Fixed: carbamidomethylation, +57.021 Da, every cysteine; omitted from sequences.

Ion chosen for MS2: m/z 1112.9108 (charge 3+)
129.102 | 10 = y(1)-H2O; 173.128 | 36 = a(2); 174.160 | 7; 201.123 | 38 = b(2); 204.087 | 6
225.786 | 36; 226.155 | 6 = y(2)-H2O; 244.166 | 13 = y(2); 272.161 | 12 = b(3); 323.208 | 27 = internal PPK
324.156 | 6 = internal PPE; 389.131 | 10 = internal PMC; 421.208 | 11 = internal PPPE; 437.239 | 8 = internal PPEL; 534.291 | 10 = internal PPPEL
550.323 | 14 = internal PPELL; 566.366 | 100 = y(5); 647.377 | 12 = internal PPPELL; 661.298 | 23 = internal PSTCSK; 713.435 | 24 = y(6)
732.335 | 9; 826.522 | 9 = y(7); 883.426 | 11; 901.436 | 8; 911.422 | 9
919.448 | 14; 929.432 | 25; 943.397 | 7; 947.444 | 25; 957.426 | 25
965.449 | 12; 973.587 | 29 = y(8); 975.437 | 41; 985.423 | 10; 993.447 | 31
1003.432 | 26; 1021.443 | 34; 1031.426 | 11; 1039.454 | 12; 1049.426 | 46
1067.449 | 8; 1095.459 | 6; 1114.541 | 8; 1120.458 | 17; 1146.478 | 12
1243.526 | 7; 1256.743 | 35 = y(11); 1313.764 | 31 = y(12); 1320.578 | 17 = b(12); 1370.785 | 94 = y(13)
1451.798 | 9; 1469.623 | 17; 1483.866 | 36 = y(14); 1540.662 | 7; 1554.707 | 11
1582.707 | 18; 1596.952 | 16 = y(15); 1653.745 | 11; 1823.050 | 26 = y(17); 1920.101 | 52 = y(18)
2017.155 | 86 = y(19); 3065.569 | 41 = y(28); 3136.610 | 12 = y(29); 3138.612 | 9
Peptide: TVAPSTCSKPMCPPPELLGGPSVFIFPPKPK
Confidence: 99%
Other possibilities: none
PTMs: only the fixed ones; Formula: C153H242N36O41S3; Calculated monoisotopic mass: 3335.7120 Da; Bond coverage: 15 of 30; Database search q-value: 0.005; Neutral mass: 3335.711 Da

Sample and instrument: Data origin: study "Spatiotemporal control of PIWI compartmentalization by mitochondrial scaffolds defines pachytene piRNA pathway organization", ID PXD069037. Recorded for this sample: organism: Mus musculus; material: testis; genotype: wild type; time: adult; extract: immunoprecipitate. enzyme=trypsin. Tandem mass spectra were obtained on Q Exactive. Charge deconvolution was applied to those fragments whose charge was readable.